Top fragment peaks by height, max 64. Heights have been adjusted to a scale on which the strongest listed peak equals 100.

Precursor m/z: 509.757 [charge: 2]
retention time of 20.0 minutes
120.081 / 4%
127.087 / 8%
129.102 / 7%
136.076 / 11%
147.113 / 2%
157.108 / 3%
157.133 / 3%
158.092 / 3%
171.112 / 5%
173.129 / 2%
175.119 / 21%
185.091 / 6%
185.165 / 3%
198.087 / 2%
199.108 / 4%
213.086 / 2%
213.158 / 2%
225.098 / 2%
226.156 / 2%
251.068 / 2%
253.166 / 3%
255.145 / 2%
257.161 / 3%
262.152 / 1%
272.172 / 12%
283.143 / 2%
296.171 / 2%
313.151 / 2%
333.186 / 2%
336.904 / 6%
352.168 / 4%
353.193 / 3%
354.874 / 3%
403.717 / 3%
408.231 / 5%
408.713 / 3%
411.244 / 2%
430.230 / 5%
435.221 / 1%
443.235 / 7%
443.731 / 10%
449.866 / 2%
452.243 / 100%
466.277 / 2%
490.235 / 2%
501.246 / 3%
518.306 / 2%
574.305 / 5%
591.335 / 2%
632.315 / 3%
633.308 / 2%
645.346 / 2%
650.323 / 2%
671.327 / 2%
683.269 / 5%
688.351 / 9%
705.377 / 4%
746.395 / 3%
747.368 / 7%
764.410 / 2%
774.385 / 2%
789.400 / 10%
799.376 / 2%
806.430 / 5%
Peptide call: DPTNYRPR
Match probability: 98%
Other possibilities: nothing close
PTMs: none; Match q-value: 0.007; Protein: ABC transporter ABCE1 (PTSG_08465, F2UJS2); Location: 570-577; Protein's organism: Salpingoeca rosetta; Measured neutral mass: 1017.499 Da
Ion assignments: 175.119 y(1), 272.172 y(2), 591.335 y(4), 296.171 y(4) 2+, 705.377 y(5), 353.193 y(5) 2+, 806.430 y(6), 403.717 y(6) 2+, 452.243 y(7) 2+, 213.086 b(2), 157.108 y(1)-H2O, 158.092 y(1)-NH3, 255.145 y(2)-NH3, 411.244 y(3)-NH3, 574.305 y(4)-NH3, 688.351 y(5)-NH3, 789.400 y(6)-NH3, 443.235 y(7)-H2O 2+, 443.731 y(7)-NH3 2+, 185.091 a(2), 501.246 precursor-NH3 2+, 171.112 PT-CO internal, 199.108 PT internal, 313.151 PTN internal, 632.315 PTNYR internal, 136.076 immonium Y

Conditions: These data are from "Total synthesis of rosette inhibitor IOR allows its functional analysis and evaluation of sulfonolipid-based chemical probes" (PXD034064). Digest: trypsin.